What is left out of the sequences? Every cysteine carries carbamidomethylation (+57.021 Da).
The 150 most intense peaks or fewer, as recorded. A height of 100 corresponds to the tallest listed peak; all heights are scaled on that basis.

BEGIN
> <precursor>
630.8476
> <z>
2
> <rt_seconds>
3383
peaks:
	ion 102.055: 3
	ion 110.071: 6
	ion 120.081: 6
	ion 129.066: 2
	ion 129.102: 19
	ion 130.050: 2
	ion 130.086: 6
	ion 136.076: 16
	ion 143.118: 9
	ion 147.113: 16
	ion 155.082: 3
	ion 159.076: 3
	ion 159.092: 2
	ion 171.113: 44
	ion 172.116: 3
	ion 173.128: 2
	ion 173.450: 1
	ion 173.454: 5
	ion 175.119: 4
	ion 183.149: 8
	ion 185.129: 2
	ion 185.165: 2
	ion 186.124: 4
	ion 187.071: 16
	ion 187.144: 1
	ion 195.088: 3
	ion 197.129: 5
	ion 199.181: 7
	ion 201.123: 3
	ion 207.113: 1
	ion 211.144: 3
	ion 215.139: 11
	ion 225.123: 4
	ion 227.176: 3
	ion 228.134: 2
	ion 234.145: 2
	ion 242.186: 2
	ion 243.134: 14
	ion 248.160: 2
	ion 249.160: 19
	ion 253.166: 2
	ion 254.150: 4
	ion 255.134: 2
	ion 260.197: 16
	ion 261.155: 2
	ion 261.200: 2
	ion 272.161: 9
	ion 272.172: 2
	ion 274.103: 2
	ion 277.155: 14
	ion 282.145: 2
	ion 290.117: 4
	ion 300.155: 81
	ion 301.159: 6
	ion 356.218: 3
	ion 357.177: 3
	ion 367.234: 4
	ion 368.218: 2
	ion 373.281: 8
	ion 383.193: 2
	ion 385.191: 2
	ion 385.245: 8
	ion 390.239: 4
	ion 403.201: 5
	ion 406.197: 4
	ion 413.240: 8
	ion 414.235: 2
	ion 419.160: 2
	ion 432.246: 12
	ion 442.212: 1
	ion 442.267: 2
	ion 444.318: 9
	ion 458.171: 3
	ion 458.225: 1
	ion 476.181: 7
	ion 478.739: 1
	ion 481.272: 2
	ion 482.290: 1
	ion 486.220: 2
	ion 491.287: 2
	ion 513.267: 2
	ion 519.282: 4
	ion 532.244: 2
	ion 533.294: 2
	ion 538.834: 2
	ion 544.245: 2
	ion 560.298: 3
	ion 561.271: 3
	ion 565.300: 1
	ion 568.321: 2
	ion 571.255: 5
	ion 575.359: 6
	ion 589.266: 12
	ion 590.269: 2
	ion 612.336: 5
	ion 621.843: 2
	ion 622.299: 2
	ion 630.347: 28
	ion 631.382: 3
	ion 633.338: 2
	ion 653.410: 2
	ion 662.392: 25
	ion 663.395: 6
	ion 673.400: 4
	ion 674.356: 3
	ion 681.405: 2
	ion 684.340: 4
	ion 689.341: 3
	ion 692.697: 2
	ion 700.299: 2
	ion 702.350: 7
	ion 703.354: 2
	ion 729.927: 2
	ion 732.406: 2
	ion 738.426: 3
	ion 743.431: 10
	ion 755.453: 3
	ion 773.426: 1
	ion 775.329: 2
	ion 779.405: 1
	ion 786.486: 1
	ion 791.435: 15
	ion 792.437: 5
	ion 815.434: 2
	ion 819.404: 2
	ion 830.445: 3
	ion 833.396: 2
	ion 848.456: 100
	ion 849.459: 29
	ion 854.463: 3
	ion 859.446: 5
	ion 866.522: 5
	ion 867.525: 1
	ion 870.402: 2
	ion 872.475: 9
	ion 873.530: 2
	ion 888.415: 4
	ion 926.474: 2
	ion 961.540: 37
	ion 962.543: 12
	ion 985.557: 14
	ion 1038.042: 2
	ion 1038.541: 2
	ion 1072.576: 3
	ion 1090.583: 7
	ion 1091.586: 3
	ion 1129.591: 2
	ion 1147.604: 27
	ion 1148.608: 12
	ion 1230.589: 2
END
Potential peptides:
1. LGELGESMAIIK - 0.99
Calculated monoisotopic mass: 1259.6795 Da; Mass error: +0.9 ppm; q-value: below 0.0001; Precursor neutral mass: 1259.681 Da
Fragment assignments:
ion	m/z
y8	848.456
b3	300.155
b2	171.113
y9	961.540
y8 iso1	849.459
y11	1147.604
y6	662.392
y1-H2O	129.102
y2	260.197
y1	147.113
internal GE	187.071
y7	791.435
internal EL	243.134
y9 iso1	962.543
y11 iso1	1148.608
internal EL-CO	215.139
y4	444.318
a3	272.161
a2	143.118
y3	373.281
a4	385.245
b4	413.240
internal II-CO	199.181
y10	1090.583
y5	575.359
y1-NH3	130.086
b3 iso1	301.159
y6 iso1	663.395
internal SMAI	403.201
y7 iso1	792.437
internal SMA	290.117
b9	888.415
internal EL-H2O	225.123
internal GE-CO	159.076
internal GELG	357.177
y8-H2O	830.445
y10 iso1	1091.586
y10-H2O	1072.576
Imm-E	102.055
b2 iso1	172.116
internal II	227.176
p-H2O++	621.843
internal GES	274.103
internal ESMA	419.160
b9-H2O	870.402
b3-H2O	282.145
y11-H2O	1129.591
y9++	481.272
y2-H2O	242.186
y2 iso1	261.200
internal AI	185.129
y11-H2O++	565.300
y7-H2O	773.426

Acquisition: The study's record names Sulfurospirillum multivorans and Sulfurospirillum cavolei NBRC 109482. Sample conditions: material: cells; extract: crude extract, short SDS gel cleanup. Proteolytic enzyme: trypsin. Instrument used: Orbitrap Fusion. Fragmentation used: HCD.